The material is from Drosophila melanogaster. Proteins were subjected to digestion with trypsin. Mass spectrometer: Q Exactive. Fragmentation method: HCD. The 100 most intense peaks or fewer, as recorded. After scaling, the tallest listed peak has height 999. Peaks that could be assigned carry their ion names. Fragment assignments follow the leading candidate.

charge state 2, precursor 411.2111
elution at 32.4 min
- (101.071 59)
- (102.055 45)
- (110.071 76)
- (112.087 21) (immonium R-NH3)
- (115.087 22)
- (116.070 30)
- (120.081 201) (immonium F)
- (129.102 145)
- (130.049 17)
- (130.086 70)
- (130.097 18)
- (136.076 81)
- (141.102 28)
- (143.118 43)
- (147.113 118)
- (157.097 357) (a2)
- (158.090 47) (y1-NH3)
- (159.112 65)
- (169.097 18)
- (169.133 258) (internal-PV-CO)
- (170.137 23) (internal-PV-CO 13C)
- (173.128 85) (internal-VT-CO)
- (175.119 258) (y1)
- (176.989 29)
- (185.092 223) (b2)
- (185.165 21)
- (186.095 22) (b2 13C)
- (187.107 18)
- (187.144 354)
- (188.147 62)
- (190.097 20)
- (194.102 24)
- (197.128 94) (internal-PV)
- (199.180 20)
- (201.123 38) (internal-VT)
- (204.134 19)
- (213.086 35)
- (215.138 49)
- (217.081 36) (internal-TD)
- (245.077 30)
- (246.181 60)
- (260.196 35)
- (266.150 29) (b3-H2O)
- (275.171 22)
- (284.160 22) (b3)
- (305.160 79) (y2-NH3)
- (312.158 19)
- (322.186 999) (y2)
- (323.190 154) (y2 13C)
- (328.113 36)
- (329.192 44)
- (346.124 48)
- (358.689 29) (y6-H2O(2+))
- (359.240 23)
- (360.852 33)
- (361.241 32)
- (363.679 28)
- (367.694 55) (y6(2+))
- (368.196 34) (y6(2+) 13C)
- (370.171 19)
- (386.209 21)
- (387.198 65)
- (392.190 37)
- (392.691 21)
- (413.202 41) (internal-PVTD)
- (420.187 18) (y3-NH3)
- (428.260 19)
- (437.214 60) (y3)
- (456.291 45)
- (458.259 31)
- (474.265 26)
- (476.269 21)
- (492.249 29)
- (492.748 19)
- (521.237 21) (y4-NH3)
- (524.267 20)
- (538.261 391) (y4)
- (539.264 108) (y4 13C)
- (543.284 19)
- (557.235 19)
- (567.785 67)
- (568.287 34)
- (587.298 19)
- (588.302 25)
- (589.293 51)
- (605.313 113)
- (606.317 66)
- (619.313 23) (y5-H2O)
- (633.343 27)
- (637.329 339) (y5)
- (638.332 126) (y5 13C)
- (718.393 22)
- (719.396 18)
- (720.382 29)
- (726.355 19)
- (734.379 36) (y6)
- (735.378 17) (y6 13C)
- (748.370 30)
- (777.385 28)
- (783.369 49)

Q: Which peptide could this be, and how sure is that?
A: SPVTDFR
Assignment confidence: secure

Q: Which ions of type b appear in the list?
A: b2 and b3.

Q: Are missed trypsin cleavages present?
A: Missed cleavages: none.